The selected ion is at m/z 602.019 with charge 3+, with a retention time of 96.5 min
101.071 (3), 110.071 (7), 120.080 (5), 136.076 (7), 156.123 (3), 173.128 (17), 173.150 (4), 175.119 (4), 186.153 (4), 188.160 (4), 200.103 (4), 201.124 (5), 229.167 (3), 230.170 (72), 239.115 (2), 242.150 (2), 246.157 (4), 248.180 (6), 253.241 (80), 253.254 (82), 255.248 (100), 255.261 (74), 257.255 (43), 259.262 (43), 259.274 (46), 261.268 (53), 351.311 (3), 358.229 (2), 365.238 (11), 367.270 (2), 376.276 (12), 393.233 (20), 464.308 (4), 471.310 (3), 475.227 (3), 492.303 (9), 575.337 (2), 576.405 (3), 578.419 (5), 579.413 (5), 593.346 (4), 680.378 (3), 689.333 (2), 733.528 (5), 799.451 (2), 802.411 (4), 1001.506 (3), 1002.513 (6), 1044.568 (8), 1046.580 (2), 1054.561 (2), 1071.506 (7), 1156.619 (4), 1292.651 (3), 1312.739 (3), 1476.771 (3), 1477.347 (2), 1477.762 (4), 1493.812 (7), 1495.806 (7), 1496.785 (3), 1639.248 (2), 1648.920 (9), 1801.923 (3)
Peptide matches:
1. [TMT6plex]-YVTSFEDK[TMT6plex]K[TMT6plex]	0.90
Molecular formula: C75[13C]12H137N14[15N]3O23 | Theoretical neutral mass: 1803.0387 Da | Intensity explained: 19% | Bond coverage: 6 of 8 | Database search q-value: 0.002 | Precursor neutral mass: 1803.035 Da | Residues the ladder does not order: F5-D7
Peak labels:
- immonium F, 120.080
- immonium Y, 136.076
- cleaved tag, 230.170
- a1, 365.238
- y2++, 367.270
- y1, 376.276
- b1, 393.233
- a2, 464.308
- b2, 492.303
- b3-H2O, 575.337
- b3, 593.346
- b4, 680.378
- y2, 733.528
- b7, 1071.506
- y7, 1312.739

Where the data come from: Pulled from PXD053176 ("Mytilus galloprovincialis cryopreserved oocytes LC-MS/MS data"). Source species: Mytilus galloprovincialis. Conditions of this sample: material: oocytes; multiplexed conditions: seawater control, DMSO 1.5 M, ethylene glycol 1.5 M, each cryoprotectant with flash freezing or monitored slow freezing; fraction: 6. Proteolysis was carried out with trypsin. Source instrument: LTQ Orbitrap Elite.